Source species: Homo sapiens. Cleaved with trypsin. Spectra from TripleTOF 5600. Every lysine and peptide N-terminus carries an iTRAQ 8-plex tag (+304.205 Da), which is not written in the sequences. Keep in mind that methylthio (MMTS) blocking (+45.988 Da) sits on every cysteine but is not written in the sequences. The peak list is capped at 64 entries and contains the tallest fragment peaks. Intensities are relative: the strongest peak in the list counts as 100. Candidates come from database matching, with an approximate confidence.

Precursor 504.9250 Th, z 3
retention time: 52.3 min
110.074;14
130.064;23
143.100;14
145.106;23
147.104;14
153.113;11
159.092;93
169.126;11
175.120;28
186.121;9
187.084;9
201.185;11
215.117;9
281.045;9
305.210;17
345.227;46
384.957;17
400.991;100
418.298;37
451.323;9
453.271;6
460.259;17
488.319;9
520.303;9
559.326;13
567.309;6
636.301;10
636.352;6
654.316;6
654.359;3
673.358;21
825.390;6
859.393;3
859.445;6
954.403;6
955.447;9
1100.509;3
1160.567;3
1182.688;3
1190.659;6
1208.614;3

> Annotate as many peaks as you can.
175.120	y(1) +R
345.227	y(3) +GL
460.259	y(4) +D
559.326	y(5) +V
673.358	y(6) +N
859.445	y(7) +W
418.298	b(1) +I
654.316	b(3) +CS
159.092	imm(W)

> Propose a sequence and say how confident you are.
ICSWNVDGLR
Assignment confidence: 0.99

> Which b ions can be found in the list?
b1 and b3.

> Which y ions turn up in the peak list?
y1, y3, y4, y5, y6 and y7.

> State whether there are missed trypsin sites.
None present.

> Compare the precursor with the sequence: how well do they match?
From the calculated m/z, 504.9250, an error of 0.0 ppm follows.